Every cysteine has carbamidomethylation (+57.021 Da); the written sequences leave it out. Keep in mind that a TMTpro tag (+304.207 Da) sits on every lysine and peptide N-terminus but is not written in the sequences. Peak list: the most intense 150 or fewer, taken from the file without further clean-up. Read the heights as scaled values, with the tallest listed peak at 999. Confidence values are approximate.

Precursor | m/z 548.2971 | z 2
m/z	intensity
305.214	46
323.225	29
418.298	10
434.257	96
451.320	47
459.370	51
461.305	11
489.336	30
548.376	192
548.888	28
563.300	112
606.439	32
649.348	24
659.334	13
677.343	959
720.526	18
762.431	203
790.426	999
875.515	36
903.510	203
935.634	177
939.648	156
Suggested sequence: EENLISS - 30% / EENLLSS - 30% / EENILSS - 30%
Precursor neutral mass: 1094.580 Da
Peak labels (top candidate): cleaved tag = 305.214, b1 = 434.257, b2 = 563.300, a3 = 649.348, b3-H2O = 659.334, b3 = 677.343, a4 = 762.431, b4 = 790.426, a5 = 875.515, b5 = 903.510

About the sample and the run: Biological source: Homo sapiens. Experimental condition: run type: fraction series; extract: whole proteome (no phospho-enrichment); tmt channels: vehicle (DMSO) or ALK inhibitor (AL1), monoculture or coculture with fibroblasts, 4 replicates each; fraction: 02. The peptides result from digestion with trypsin. What were the spectra measured on? Q Exactive.